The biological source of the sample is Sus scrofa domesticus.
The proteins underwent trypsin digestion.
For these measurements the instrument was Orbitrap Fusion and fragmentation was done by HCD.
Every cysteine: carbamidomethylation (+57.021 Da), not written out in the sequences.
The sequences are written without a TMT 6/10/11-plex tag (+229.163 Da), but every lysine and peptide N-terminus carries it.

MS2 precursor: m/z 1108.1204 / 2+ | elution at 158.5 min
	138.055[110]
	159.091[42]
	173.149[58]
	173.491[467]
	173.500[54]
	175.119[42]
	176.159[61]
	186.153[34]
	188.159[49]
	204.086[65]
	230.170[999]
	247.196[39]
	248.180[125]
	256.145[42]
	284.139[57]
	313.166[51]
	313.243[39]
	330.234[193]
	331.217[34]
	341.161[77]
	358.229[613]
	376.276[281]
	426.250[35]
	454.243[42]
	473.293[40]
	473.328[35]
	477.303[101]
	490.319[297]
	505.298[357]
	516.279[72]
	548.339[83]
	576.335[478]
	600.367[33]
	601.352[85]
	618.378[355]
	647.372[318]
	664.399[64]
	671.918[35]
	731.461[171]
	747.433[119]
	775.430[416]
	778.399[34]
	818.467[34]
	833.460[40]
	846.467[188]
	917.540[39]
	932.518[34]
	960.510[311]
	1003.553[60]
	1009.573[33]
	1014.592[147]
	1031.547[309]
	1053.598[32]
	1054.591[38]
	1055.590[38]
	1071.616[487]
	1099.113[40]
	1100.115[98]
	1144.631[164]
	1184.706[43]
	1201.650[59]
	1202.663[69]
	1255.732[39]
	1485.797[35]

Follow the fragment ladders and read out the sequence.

Charge 2+ and m/z 1108.1204 put the neutral mass of the precursor at 2214.226 Da.

y series from the C-terminal end, starting value H2O + H+ (19.018):
y1 376.276: +357.258 = K(+229.16)
y2 490.319: +114.043 = N
y3 618.378: +128.059 = Q
y4 731.461: +113.083 = L/I
y5 917.540: +186.079 = W
y6 1014.592: +97.052 = P
y7 1071.616: +57.024 = G
y8 1184.706: +113.090 = L/I
y9 1255.732: +71.026 = A
Interval from the last y ion to the full peptide (MH+): 959.50 = a gap of unknown composition

The b-ion series, read from the N-terminus, with a start of 1.007 (one proton):
b1 358.229: +357.222 = Q with the terminal +229.16
b2 505.298: +147.069 = F
b3 576.335: +71.037 = A
b4 647.372: +71.037 = A
b5 775.430: +128.058 = Q
b6 846.467: +71.037 = A
b7 960.510: +114.043 = N
b8 1031.547: +71.037 = A
b9 1144.631: +113.084 = L/I
b10 1201.650: +57.019 = G

The spectrum matches QFAAQANAIGPWIQNK, whose calculated mass is 2214.232 Da. The masses do not tell L from I, so that choice is not read from the ladders.

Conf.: 99%
Annotated peaks: 230.170 (tag ion); 358.229 (b1); 1071.616 (y7); 576.335 (b3); 775.430 (b5); 505.298 (b2); 618.378 (y3); 647.372 (b4); 960.510 (b7); 1031.547 (b8); 490.319 (y2); 376.276 (y1); 330.234 (a1); 846.467 (b6); 731.461 (y4); 1144.631 (b9); 1014.592 (y6); 747.433 (a5); 477.303 (a2); 601.352 (y3-NH3); 548.339 (a3); 341.161 (internal GPW); 1202.663 (b10 M+1); 1003.553 (a8); 1201.650 (b10); 284.139 (internal PW); 1184.706 (y8); 454.243 (internal IGPW); 256.145 (internal PW-CO); 159.091 (Imm-W); 473.293 (y2-NH3); 1099.113 (precursor-H2O++); 1255.732 (y9); 917.540 (y5); 1055.590 (y7-NH3 M+1); 1054.591 (y7-NH3); 818.467 (a6); 932.518 (a7); 600.367 (y3-H2O)